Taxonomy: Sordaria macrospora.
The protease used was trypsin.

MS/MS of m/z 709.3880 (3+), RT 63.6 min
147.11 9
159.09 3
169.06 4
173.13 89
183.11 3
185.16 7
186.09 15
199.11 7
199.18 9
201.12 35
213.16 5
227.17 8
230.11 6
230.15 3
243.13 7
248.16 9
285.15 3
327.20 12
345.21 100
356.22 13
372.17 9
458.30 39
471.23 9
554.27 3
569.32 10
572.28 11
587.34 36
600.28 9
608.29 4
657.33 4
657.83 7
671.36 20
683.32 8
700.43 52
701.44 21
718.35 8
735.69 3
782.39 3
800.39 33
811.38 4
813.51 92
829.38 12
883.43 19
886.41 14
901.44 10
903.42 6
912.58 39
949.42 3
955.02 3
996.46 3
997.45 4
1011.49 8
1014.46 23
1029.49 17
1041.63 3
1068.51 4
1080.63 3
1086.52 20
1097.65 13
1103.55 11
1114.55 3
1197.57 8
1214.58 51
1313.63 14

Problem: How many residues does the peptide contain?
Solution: Length: 19 residues.

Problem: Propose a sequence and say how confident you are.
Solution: TVFSHVETQGQVLLELPTK
Posterior probability: 99%

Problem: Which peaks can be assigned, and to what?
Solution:
ion	m/z
y1	147.11
a2	173.13
b2-18	183.11
internal-VL-28	185.16
internal-QG	186.09
internal-PT	199.11
internal-LL-28	199.18
b2	201.12
internal-VL	213.16
internal-LL	227.17
internal-TQ	230.11
y2-18	230.15
internal-LE	243.13
y2	248.16
internal-GQV	285.15
y3-18	327.20
y3	345.21
internal-LLE	356.22
internal-FSH	372.17
y4	458.30
internal-VFSH	471.23
b5-18	554.27
y5-18	569.32
b5	572.28
y5	587.34
b12^2+	657.33
b6	671.36
y6	700.43
b7-18	782.39
b7	800.39
y7	813.51
b8-18	883.43
b8	901.44
y8	912.58
y17-17^2+	955.02
b9-18	1011.49
b9	1029.49
b10-18	1068.51
y10-17	1080.63
b10	1086.52
y10	1097.65
b11-17	1197.57
b11	1214.58
b12	1313.63

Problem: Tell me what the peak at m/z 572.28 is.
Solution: The signal at m/z 572.28 corresponds to b5, namely the first 5 residues (TVFSH), charge 1+.

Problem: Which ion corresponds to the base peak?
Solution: The ion at m/z 345.21 is y3, corresponding to the last 3 residues (PTK), charge 1+.